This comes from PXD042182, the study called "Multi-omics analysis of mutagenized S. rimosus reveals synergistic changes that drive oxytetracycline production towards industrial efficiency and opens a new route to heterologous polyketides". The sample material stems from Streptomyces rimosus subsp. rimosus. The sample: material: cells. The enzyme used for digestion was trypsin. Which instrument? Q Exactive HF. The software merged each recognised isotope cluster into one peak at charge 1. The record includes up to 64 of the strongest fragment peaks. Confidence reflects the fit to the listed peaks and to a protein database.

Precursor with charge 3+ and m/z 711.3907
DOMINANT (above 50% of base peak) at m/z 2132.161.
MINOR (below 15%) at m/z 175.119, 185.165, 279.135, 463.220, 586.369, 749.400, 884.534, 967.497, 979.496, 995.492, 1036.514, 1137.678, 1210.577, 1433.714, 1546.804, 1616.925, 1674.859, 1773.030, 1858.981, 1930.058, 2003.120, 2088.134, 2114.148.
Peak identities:
ion	m/z
prec	2132.161
y11	1137.678
b8	995.492
y18	2003.120
y15	1616.925
y16	1773.030
b17	1858.981
y1	175.119
b15	1674.859
y8	884.534
b13	1433.714
y5	586.369
b14	1546.804
a8	967.497
Peptide matches:
1) ETERPRPEPGVGQIQIAVR, 0.99
Monoisotopic mass: 2131.1498 Da
Precursor mass error: +0.2 ppm
Bond coverage: 10 of 18
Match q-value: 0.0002
Protein match: Quinone oxidoreductase 1 (qorA7, A0ABY3YZH9)
Protein positions: 36-54
Species: Streptomyces rimosus
Observed mass: 2131.150 Da
Residues the ladder does not order: T2-E3, P5-E8, P9-V11, G12-Q13, I16-A17